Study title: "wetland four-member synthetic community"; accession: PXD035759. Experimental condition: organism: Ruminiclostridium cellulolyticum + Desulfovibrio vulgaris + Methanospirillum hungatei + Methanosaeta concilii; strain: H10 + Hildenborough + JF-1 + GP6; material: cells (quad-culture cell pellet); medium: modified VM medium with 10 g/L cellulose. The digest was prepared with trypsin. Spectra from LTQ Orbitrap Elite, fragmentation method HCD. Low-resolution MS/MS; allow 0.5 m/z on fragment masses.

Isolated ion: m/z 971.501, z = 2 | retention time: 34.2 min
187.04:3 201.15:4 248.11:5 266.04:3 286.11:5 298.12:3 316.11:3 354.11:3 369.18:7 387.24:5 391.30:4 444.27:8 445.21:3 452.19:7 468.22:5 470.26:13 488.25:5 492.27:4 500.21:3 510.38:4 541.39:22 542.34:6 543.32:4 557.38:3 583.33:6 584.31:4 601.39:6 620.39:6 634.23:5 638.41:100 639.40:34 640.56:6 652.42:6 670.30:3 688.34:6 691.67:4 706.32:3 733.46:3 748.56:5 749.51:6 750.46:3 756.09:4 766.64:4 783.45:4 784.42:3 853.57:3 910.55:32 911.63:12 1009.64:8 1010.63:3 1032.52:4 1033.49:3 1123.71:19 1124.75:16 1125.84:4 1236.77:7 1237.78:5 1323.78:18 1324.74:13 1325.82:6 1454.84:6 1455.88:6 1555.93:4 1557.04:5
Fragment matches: y2 248.11, y4 444.27, y5 541.39, y6 638.41, y7 766.64, y8 853.57, y9 910.55, y10 1009.64, y11 1123.71, y12 1236.77, y13 1323.78, y14 1454.84, y15 1555.93, b2 187.04, b3 286.11, b4 387.24, b5 488.25, b7 706.32, b10 1032.52, y6-H2O 620.39, y7-H2O 748.56, y7-NH3 749.51, b4-H2O 369.18, b5-H2O 470.26, b6-H2O 601.39, b7-H2O 688.34, y4 13C 445.21, y5 13C 542.34, y6 13C 639.40, y7-NH3 13C 750.46, y9 13C 911.63, y10 13C 1010.63, b10 13C 1033.49, y11 13C 1124.75, y12 13C 1237.78, y13 13C 1324.74, y14 13C 1455.88
Sequences that fit: {"ADVTTMSINVGSQPPPVTK": "99%"}
Molecular formula: C83H140N22O29S; Share of listed intensity explained: 79%; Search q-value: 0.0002; Neutral mass: 1940.987 Da; Order not fixed by the main ion series: A1-D2, P16-V17, T18-K19